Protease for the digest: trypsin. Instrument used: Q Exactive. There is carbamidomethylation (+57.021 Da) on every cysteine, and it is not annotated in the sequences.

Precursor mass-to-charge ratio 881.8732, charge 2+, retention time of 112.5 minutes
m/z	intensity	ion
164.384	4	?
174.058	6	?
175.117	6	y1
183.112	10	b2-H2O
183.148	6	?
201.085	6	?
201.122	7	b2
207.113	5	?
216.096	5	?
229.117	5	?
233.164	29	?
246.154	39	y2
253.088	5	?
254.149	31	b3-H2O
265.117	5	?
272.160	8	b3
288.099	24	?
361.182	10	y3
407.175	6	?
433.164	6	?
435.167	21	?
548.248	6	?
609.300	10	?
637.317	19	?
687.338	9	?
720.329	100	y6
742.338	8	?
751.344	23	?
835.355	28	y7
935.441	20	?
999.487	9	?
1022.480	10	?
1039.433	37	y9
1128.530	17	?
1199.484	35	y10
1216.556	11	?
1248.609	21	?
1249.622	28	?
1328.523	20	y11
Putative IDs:
- LSAYECGFDPFDDAR [99%]
Modifications: only the fixed ones
Elemental formula: C77H107N19O27S
Calculated monoisotopic mass: 1761.7305 Da
Precursor mass error: +0.8 ppm
Share of listed intensity explained: 51%
Observed mass: 1761.732 Da
Residues the ladder does not order: L1-S2, G7-F8, P10-D12